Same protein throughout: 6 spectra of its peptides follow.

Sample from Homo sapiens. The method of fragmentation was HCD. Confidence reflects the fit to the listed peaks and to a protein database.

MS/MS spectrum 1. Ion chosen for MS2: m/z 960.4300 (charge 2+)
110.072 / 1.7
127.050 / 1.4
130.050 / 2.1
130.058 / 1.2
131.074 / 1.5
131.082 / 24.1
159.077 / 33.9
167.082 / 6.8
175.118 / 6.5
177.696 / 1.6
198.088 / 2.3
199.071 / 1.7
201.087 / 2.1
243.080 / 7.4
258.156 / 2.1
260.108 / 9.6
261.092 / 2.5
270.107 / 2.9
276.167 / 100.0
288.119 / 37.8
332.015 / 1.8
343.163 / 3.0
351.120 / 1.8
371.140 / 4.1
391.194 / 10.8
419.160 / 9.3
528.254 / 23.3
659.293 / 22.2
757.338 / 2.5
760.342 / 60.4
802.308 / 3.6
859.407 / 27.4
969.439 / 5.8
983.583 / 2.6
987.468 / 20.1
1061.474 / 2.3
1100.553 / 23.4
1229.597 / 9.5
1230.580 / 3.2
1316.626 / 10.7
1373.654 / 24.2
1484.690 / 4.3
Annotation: y2 = 276.167, y6 = 760.342, b3 = 288.119, b2 = 159.077, y7 = 859.407, y12 = 1373.654, a2 = 131.082, y9 = 1100.553, y4 = 528.254, y5 = 659.293, y8 = 987.468, y3 = 391.194, y11 = 1316.626, int MQ = 260.108, y10 = 1229.597, b4 = 419.160, int EM-H2O = 243.080, y1 = 175.118, y13-NH3 = 1484.690, b8-H2O = 802.308, b3-H2O = 270.107, int EM = 261.092, y2-H2O = 258.156, int AE = 201.087, Imm-H = 110.072
Best hit: SAEMQGSELQVTMHDTR, very strong, 99%

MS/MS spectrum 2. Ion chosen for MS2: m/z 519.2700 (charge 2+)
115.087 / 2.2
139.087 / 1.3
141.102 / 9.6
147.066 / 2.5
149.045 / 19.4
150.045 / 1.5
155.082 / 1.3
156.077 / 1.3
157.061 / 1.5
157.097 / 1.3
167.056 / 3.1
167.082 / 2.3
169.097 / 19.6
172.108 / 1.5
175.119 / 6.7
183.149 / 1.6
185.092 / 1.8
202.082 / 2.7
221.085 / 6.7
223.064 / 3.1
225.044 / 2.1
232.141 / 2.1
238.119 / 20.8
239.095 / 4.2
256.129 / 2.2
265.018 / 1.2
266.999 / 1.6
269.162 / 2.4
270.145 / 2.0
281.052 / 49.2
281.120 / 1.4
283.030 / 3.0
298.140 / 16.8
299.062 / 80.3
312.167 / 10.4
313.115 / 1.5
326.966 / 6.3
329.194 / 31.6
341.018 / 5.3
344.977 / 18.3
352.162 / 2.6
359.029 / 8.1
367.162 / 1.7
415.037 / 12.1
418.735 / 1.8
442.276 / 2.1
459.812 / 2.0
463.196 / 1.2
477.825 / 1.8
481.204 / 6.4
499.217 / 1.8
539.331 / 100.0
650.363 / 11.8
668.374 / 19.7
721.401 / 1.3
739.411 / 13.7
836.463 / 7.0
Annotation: y5 = 539.331, y3 = 329.194, int SPA-H2O = 238.119, y6 = 668.374, int PA = 169.097, int PAE = 298.140, y7 = 739.411, y6-H2O = 650.363, y3-NH3 = 312.167, int PA-CO = 141.102, y8 = 836.463, y1 = 175.119, b6-H2O = 481.204, b3 = 202.082, b5-H2O = 352.162, int SP-H2O = 167.082, int SPA = 256.129, y4 = 442.276, y2 = 232.141, int SP = 185.092, y8²⁺ = 418.735, b6 = 499.217, int SP-CO = 157.097, y7-H2O = 721.401, int PG = 155.082
Best hit: GGSPAEPIPGR, strong, 90%

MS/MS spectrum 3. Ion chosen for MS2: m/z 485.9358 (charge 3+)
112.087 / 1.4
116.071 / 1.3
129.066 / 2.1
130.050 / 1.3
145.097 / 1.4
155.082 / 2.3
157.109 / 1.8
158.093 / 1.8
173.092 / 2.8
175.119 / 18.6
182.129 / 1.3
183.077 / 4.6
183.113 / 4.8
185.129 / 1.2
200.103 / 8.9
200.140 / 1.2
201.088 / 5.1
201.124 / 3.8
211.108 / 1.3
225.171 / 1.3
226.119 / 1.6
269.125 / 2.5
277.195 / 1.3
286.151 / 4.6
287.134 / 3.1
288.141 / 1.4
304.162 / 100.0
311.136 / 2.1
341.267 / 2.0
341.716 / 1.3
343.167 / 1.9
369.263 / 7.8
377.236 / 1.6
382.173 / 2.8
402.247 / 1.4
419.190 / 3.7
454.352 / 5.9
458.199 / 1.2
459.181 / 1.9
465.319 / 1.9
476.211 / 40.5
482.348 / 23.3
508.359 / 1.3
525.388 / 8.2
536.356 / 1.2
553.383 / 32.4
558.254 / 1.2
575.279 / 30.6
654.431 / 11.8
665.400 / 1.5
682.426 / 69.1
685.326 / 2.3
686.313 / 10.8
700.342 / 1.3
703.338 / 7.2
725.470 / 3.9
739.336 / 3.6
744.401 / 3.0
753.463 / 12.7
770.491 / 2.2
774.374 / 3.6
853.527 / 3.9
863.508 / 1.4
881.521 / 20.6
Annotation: y2 = 304.162, b6 = 682.426, y4 = 476.211, b5 = 553.383, y5 = 575.279, b4 = 482.348, b8 = 881.521, y1 = 175.119, b7 = 753.463, a6 = 654.431, y6-NH3 = 686.313, int AQ = 200.103, a5 = 525.388, b3 = 369.263, y6 = 703.338, a4 = 454.352, int AE = 201.088, y2-H2O = 286.151, int AE-H2O = 183.077, a8 = 853.527, a7 = 725.470, y3 = 419.190, y7 = 774.374, y2-NH3 = 287.134, int AE-CO = 173.092, y6-H2O = 685.326, a3 = 341.267, y4-NH3 = 459.181, y6-H2O²⁺ = 343.167, b4-NH3 = 465.319, y1-NH3 = 158.093, y1-H2O = 157.109, b7²⁺ = 377.236, b6-NH3 = 665.400, b8-H2O = 863.508, Imm-R-NH3 = 112.087, y5²⁺ = 288.141, b6²⁺ = 341.716, b5²⁺ = 277.195, y4-H2O = 458.199, y5-NH3 = 558.254, b5-NH3 = 536.356, int LA = 185.129
Best hit: RLVLAEAQVGDER, very strong, 99%

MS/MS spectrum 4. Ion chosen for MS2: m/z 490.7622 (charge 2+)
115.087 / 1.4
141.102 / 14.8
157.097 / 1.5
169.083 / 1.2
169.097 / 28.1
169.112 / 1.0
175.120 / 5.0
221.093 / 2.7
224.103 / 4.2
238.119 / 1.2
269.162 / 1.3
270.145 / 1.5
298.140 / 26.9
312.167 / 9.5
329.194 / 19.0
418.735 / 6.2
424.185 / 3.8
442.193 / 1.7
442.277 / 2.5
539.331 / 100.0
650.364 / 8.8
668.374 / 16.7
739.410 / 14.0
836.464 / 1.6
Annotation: y5 = 539.331, int PA = 169.097, int PAE = 298.140, y3 = 329.194, y6 = 668.374, int PA-CO = 141.102, y7 = 739.410, y3-NH3 = 312.167, y6-H2O = 650.364, y8²⁺ = 418.735, y1 = 175.120, b3-H2O = 224.103, b5-H2O = 424.185, y4 = 442.277, b5 = 442.193, y8 = 836.464
Best hit: GSPAEPIPGR, very strong, 99%

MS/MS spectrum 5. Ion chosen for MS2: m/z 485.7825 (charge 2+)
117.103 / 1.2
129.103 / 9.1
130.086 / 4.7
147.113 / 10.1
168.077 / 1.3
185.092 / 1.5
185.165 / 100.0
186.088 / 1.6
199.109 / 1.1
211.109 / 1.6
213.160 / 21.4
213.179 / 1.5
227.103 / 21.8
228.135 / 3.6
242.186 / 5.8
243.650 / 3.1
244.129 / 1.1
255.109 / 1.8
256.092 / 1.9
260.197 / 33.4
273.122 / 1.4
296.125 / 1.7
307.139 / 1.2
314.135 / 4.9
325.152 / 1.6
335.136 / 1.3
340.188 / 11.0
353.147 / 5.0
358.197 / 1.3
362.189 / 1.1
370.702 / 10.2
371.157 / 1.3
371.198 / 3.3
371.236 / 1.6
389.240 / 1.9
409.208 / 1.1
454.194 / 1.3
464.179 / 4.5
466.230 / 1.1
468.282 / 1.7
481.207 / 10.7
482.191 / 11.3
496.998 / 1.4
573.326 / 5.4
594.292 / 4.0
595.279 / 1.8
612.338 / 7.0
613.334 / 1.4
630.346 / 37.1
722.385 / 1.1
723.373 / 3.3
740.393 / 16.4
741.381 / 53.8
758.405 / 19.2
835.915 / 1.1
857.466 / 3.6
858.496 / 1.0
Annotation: a2 = 185.165, y7-NH3 = 741.381, y6 = 630.346, y2 = 260.197, int PE = 227.103, b2 = 213.160, y7 = 758.405, y7-H2O = 740.393, int PEL = 340.188, y7-H2O²⁺ = 370.702, y1 = 147.113, y1-H2O = 129.103, y6-H2O = 612.338, y2-H2O = 242.186, y5 = 573.326, int SPE = 314.135, y1-NH3 = 130.086, int VQ = 228.135, y4²⁺ = 243.650, y3 = 389.240, int QGS-H2O = 255.109, int SPE-H2O = 296.125, y4-H2O = 468.282, int QG = 186.088, int SP = 185.092, int QGS = 273.122, int GSPE = 371.157, int PE-CO = 199.109
Best hit: LVQGSPELK, very strong, 99%

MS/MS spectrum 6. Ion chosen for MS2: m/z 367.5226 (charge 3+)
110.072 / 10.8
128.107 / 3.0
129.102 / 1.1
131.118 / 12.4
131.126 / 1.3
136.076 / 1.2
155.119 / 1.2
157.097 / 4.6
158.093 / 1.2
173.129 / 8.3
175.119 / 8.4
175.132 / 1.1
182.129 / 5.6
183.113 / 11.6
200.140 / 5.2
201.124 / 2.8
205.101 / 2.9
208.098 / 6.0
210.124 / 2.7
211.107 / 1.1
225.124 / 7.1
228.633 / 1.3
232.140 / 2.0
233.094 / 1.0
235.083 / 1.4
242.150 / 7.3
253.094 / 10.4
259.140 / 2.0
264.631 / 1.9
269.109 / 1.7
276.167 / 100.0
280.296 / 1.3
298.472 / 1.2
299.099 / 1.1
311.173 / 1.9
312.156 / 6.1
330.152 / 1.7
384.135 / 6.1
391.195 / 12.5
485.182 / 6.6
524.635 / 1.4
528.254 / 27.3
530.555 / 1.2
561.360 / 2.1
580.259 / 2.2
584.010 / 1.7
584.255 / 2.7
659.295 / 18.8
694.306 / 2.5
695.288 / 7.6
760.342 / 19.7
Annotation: y2 = 276.167, y4 = 528.254, y6 = 760.342, y5 = 659.295, y3 = 391.195, int VT-H2O = 183.113, Imm-H = 110.072, int HD = 253.094, y1 = 175.119, int VT-CO = 173.129, b2 = 242.150, b2-NH3 = 225.124, int TMHD = 485.182, int MHD = 384.135, int TM-CO = 205.101, int VT = 201.124, y2-NH3 = 259.140, y4²⁺ = 264.631, y5²⁺ = 330.152, int MH = 269.109, y1-NH3 = 158.093, int TM = 233.094
Best hit: LQVTMHDTR, very strong, 99%

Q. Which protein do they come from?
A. Basal cell adhesion molecule (BCAM, P50895).

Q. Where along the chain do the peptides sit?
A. SAEMQGSELQVTMHDTR (80-96), LQVTMHDTR (88-96), RLVLAEAQVGDER (109-121), LVQGSPELK (443-451), GGSPAEPIPGR (489-499), GSPAEPIPGR (490-499).

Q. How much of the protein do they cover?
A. They cover 8% of the protein, 50 of its 628 residues.